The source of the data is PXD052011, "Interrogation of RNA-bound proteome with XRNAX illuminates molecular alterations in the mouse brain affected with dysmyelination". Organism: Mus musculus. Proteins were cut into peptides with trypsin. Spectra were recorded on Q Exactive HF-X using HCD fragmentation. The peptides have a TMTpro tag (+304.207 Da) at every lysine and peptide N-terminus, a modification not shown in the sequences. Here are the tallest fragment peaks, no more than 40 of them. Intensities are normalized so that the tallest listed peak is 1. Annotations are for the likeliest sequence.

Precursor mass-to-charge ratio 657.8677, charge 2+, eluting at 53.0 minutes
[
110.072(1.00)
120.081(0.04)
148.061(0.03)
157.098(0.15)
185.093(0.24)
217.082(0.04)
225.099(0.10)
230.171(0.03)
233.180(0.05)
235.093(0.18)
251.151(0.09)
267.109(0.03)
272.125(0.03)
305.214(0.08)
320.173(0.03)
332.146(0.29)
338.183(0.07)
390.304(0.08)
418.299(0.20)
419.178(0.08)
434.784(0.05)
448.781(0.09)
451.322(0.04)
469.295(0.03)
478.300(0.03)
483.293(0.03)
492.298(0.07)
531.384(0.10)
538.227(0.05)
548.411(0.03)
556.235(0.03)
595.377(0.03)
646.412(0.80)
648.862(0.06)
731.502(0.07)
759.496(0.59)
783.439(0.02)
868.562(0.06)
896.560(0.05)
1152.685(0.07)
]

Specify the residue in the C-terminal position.
It is glutamate (E).

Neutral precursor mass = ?
Result 1313.721 Da; calc: (m/z − 1.00728) × 2.

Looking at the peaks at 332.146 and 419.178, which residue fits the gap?
Subtraction gives 87.032, which matches the residue mass of serine (S) (87.032).

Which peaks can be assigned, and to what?
  148.061 y1 +E
  235.093 y2 +S
  332.146 y3 +P
  419.178 y4 +S
  556.235 y5 +H
  418.299 b1 +L
  531.384 b2 +I
  646.412 b3 +D
  759.496 b4 +L
  896.560 b5 +H
  448.781 b5^2
  492.298 b6^2 +S
  217.082 y2-H2O
  538.227 y5-H2O
  483.293 b6-H2O^2
  390.304 a1
  731.502 a4
  868.562 a5
  648.862 precursor-H2O^2
  157.098 int(SP-CO)
  185.093 int(SP)
  225.099 int(HS)
  251.151 int(LH)
  272.125 int(SPS)
  320.173 int(LHS-H2O)
  338.183 int(LHS)
  110.072 immonium H
  305.214 tag ion

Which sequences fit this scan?
LIDLHSPSE, 0.99

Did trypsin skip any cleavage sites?
There are none.

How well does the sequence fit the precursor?
m/z calculated: 657.8649. Resulting error: +4.3 ppm.